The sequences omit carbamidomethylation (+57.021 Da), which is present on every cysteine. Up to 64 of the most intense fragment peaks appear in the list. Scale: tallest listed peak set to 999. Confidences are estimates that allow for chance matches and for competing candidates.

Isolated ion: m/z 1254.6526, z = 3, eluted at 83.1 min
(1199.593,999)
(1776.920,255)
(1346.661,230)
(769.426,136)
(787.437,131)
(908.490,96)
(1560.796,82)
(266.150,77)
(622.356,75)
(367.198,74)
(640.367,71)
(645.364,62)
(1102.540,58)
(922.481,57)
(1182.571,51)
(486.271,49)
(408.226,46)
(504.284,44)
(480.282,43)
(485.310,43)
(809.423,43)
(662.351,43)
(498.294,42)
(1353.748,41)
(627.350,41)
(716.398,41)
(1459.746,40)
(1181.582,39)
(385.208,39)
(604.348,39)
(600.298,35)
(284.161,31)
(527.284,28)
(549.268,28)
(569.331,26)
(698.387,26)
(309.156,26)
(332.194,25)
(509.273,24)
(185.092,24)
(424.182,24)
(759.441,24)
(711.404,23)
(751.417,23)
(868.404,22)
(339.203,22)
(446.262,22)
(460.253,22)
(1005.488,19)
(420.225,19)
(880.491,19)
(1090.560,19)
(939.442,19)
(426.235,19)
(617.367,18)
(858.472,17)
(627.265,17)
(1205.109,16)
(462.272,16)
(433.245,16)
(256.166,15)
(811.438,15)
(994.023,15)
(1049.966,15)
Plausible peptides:
  [+43.0058]-YVFGTGTKVTVLGQPKANPTVTLFPPSSEELQANK | low, 55%
Peak annotations:
(1199.593,999) [y11]
(1776.920,255) [?]
(1346.661,230) [y12]
(769.426,136) [?]
(787.437,131) [?]
(908.490,96) [?]
(1560.796,82) [y14]
(266.150,77) [?]
(622.356,75) [?]
(367.198,74) [?]
(640.367,71) [?]
(645.364,62) [?]
(1102.540,58) [y10]
(922.481,57) [?]
(1182.571,51) [y11-NH3]
(486.271,49) [?]
(408.226,46) [?]
(504.284,44) [?]
(480.282,43) [?]
(485.310,43) [?]
(809.423,43) [?]
(662.351,43) [?]
(498.294,42) [?]
(1353.748,41) [?]
(627.350,41) [?]
(716.398,41) [?]
(1459.746,40) [y13]
(1181.582,39) [y11-H2O]
(385.208,39) [?]
(604.348,39) [?]
(600.298,35) [y11++]
(284.161,31) [?]
(527.284,28) [?]
(549.268,28) [?]
(569.331,26) [?]
(698.387,26) [?]
(309.156,26) [?]
(332.194,25) [y3]
(509.273,24) [?]
(185.092,24) [internal-PS]
(424.182,24) [?]
(759.441,24) [?]
(711.404,23) [?]
(751.417,23) [?]
(868.404,22) [?]
(339.203,22) [?]
(446.262,22) [?]
(460.253,22) [y4]
(1005.488,19) [y9]
(420.225,19) [?]
(880.491,19) [?]
(1090.560,19) [?]
(939.442,19) [?]
(426.235,19) [?]
(617.367,18) [?]
(858.472,17) [?]
(627.265,17) [internal-PPSSEE]
(1205.109,16) [?]
(462.272,16) [?]
(433.245,16) [?]
(256.166,15) [?]
(811.438,15) [?]
(994.023,15) [?]
(1049.966,15) [?]

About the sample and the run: Organism: Homo sapiens. For these spectra the fragmentation method was HCD.